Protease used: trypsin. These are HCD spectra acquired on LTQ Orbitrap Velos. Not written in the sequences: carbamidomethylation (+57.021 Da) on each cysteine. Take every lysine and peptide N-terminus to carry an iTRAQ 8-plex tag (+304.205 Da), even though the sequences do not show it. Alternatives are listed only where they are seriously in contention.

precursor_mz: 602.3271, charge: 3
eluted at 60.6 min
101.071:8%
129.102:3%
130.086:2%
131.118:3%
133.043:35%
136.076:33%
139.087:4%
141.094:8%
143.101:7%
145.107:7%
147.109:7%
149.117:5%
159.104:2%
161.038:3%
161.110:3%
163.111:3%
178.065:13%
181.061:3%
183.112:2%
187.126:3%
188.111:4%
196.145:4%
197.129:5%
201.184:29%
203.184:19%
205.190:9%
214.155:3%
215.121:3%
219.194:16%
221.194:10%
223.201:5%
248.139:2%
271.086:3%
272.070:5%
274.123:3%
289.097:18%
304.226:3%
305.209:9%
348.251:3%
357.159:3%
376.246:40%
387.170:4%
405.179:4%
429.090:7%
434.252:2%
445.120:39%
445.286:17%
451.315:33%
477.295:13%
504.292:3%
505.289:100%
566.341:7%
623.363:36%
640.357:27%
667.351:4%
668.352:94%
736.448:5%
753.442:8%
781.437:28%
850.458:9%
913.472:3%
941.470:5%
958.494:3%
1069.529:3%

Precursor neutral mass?
Neutral mass: 1803.959 Da; formula: (m/z − 1.00728) × 3.

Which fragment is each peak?
101.071 → Imm-Q
133.043 → Imm-C(cam)
136.076 → Imm-Y
274.123 → LC internal
289.097 → CQ internal
305.209 → cleaved tag
348.251 → a1
376.246 → b1
451.315 → y1
477.295 → a2
505.289 → b2
566.341 → y2
623.363 → y3
640.357 → a3
668.352 → b3
736.448 → y4
753.442 → a4
781.437 → b4
913.472 → a5
941.470 → b5
1069.529 → b6

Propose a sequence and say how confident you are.
AEYLCQIGDK (confidence 99%)

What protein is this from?
26S proteasome non-ATPase regulatory subunit 6 (Psmd6, Q6PCT9, Rattus norvegicus), residues 108 to 117.

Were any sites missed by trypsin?
No, none.